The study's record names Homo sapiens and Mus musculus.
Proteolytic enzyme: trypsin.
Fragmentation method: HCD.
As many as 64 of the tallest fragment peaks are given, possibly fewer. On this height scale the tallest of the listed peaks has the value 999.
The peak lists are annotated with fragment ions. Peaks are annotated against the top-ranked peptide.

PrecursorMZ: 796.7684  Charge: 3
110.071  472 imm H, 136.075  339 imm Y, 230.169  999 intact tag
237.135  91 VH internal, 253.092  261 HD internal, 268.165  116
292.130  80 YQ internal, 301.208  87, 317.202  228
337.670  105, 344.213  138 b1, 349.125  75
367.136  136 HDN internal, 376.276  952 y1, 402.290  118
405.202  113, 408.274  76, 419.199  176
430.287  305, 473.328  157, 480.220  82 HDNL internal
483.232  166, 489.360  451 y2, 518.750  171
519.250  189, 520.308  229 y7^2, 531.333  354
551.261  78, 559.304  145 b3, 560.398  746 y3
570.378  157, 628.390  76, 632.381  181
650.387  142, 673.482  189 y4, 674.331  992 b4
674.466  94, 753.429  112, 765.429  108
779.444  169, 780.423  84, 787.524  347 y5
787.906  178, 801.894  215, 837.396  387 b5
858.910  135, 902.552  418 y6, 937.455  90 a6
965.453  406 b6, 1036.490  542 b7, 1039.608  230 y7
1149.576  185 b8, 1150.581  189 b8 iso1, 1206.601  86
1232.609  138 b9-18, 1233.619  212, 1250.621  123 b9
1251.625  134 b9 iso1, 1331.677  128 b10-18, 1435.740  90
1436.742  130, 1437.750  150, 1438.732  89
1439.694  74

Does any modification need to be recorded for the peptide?
Yes. What should be reported: a TMT 6/10/11-plex tag on the N-terminus and a TMT 6/10/11-plex tag on K17.

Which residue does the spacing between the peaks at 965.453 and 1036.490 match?
The separation is 71.037, consistent with alanine (A) at residue mass 71.037.

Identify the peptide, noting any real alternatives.
[TMT6plex]-NSQDYQALTVHDNLAIK[TMT6plex]
Confidence: confident

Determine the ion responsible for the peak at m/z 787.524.
It is y5 at m/z 787.524: the last 5 residues (NLAIK), charge 1+.

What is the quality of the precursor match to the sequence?
The theoretical m/z is 796.7690, which gives an error of -0.7 ppm.

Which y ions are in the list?
y1, y2, y3, y4, y5, y6 and y7.

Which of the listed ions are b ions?
b1, b3, b4, b5, b6, b7, b8 and b9.